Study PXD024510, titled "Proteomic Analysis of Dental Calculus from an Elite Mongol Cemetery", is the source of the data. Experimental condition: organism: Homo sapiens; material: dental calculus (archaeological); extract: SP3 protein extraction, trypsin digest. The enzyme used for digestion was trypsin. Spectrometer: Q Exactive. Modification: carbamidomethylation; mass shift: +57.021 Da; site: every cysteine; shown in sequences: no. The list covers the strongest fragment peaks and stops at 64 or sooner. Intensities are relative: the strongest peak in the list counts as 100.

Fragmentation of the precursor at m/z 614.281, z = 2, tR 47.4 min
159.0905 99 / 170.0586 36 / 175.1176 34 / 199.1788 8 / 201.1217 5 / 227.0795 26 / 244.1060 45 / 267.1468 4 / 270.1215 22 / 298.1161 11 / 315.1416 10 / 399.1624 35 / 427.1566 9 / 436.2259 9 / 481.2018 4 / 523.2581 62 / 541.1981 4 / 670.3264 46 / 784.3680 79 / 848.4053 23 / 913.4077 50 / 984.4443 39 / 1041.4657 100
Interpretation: WGAENFSNFR, probability 99%
Calculated mass: 1226.5469 Da; Explained intensity: 76%; Stretches of unproven order: N8-F9
Peaks accounted for: 159.0905 immonium W, 175.1176 y1, 244.1060 b2, 315.1416 b3, 436.2259 y3, 523.2581 y4, 541.1981 b5-NH3, 670.3264 y5, 784.3680 y6, 913.4077 y7, 984.4443 y8, 1041.4657 y9